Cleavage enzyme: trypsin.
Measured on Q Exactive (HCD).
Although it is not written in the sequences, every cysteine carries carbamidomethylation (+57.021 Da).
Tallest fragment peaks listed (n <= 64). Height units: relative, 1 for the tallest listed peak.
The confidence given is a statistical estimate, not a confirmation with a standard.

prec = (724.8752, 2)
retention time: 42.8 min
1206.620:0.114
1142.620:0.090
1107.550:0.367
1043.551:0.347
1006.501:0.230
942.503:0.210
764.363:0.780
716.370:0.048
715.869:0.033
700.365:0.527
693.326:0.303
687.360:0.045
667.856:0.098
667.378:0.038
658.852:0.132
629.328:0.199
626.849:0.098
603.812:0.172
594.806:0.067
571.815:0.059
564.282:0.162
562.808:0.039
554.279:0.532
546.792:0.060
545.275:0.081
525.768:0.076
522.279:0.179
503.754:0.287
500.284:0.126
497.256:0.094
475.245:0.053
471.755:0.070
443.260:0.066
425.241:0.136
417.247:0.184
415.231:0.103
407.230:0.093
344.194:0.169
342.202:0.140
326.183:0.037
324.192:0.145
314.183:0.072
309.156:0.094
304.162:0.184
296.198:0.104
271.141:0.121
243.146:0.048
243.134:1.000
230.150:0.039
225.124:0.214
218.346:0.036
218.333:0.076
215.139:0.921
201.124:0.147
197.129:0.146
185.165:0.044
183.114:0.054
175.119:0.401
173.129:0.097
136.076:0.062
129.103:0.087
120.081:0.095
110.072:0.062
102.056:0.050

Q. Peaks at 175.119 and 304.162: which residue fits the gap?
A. The gap is 129.043, which matches glutamate (E), residue mass 129.043.

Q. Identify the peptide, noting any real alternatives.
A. ELVTK[GG]AEM[Oxidation]LER
Certainty: high, 99%

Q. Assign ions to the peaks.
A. a_1 (102.06), int. VT-CO (173.13), y_1 (175.12), int. VT-H2O (183.11), int. VT (201.12), a_2 (215.14), b_2-H2O (225.12), b_2 (243.13), y_2 (304.16), int. K[GG]A (314.18), b_3-H2O (324.19), int. TK[GG]-H2O (326.18), b_3 (342.20), int. TK[GG] (344.19), int. TK[GG]A (415.23), y_3 (417.25), b_4-H2O (425.24), int. VTK[GG] (443.26), y_7-CH4SO++ (471.76), y_4-CH4SO (500.28), y_7++ (503.75), y_8-CH4SO++ (522.28), y_8-H2O++ (545.28), y_8++ (554.28), y_4 (564.28), y_9-CH4SO++ (571.82), y_9-H2O++ (594.81), y_9++ (603.81), y_5-CH4SO (629.33), b_5-H2O (667.38), y_5 (693.33), y_6-CH4SO (700.37), p-H2O++ (715.87), p-H2O++ 13C (716.37), y_6 (764.36), y_7-CH4SO (942.50), y_7 (1006.50), y_8-CH4SO (1043.55), y_8 (1107.55), y_9-CH4SO (1142.62), y_9 (1206.62)

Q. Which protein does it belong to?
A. Melanoma-associated antigen 4 (MAGEA4, P43358), residues 129 to 139.